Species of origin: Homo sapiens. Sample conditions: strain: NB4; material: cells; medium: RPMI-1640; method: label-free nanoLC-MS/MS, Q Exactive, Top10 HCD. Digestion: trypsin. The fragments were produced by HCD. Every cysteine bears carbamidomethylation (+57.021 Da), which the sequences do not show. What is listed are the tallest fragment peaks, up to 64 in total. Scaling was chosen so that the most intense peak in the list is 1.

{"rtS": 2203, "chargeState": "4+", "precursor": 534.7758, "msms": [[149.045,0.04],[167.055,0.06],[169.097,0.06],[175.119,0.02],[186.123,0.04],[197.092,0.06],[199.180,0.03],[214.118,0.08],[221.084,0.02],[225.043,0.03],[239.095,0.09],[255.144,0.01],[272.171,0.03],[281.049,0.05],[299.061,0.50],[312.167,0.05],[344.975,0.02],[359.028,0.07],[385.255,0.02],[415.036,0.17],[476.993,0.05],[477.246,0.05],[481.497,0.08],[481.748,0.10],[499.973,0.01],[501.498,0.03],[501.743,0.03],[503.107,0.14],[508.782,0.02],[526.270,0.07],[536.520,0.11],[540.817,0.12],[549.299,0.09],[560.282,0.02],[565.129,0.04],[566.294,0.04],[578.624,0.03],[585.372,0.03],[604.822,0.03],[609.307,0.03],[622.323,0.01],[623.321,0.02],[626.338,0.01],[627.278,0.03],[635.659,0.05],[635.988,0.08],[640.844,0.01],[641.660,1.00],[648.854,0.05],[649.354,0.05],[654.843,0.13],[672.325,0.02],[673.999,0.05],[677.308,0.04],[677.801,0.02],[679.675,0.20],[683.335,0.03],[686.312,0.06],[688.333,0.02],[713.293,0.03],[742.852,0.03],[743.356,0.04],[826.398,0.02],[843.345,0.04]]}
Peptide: VNPEREDSETRTHSIIPR (confidence 99%)
PTMs: none; Formula: C88H146N30O32; Backbone bonds with an ion: 10 of 17; Neutral mass: 2135.074 Da; Order taken from the database: R5-D7, S8-E9, T10-H13, S14-I15
Ions assigned: y1 175.119, a2 186.123, b2-NH3 197.092, b2 214.118, y2-NH3 255.144, y2 272.171, y3 385.255, y16++++ 481.497, y16++++ 13C 481.748, y9++ 540.817, y14+++ 566.294, y5 585.372, y15+++ 609.307, y16+++ 641.660, y11++ 648.854, y11++ 13C 649.354, y17+++ 679.675